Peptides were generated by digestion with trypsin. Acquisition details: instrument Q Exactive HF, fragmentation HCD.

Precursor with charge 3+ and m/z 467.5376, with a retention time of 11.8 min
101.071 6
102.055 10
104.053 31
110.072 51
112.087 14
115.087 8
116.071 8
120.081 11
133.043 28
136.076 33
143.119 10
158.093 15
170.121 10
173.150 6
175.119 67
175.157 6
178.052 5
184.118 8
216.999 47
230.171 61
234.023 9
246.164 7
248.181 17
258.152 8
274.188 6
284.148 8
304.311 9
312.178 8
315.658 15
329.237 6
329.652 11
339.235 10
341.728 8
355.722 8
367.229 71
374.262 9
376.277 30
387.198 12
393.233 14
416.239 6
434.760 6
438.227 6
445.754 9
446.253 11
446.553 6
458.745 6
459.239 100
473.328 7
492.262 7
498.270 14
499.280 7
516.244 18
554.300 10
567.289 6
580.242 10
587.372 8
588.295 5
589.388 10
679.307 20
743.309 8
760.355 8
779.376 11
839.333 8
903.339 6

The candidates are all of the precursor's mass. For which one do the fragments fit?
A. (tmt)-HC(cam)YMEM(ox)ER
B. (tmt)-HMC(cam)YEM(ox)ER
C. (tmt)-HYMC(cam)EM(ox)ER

The answer is B. Matches (b and y ions) = 4 for A, 8 for B and 4 for C.

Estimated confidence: confident
Labelled peaks:
ion	m/z
imm(E)	102.055
imm(M)	104.053
imm(H)	110.072
imm(R-NH3)	112.087
imm(C(cam))	133.043
imm(Y)	136.076
y1-NH3	158.093
y1	175.119
b1++	184.118
intact tag	230.171
b3++	329.652
a1	339.235
b1	367.229
y3-CH4SO	387.198
b2	498.270
y4-CH4SO	516.244
y4	580.242
y5-CH4SO	679.307
y5	743.309
y6-CH4SO	839.333
y6	903.339